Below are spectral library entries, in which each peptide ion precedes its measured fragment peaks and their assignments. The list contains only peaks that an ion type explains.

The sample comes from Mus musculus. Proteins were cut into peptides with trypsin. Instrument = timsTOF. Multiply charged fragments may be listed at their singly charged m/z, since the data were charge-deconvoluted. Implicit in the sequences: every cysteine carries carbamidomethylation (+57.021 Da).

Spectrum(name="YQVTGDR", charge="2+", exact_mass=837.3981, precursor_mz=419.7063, msms={72.081: (18, "immonium V"), 74.061: (13, "immonium T"), 84.045: (10, "immonium Q-17"), 88.040: (2, "immonium D"), 101.072: (16, "immonium Q"), 112.088: (1, "immonium R-17"), 136.076: (100, "immonium Y"), 158.093: (1, "y1-17"), 175.119: (22, "y1"), 273.118: (1, "y2-17"), 275.103: (5, "b2-17"), 290.148: (1, "y2"), 292.129: (14, "b2"), 329.169: (4, "y6-18^2"), 347.167: (2, "y3"), 448.214: (15, "y4"), 529.271: (2, "y5-18"), 547.284: (37, "y5"), 658.311: (6, "y6-17"), 675.336: (1, "y6")})
Certainty: confident

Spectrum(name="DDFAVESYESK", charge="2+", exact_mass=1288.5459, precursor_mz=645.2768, msms={102.055: (52, "immonium E"), 120.081: (100, "immonium F"), 129.102: (91, "y1-18"), 130.086: (40, "y1-17"), 136.076: (59, "immonium Y"), 147.113: (40, "y1"), 234.145: (26, "y2"), 360.119: (15, "b3-18"), 363.188: (7, "y3"), 526.249: (9, "y4"), 613.280: (23, "y5"), 724.314: (9, "y6-18"), 742.324: (31, "y6"), 841.394: (48, "y7"), 912.426: (48, "y8"), 1059.493: (31, "y9")})
Certainty: fairly confident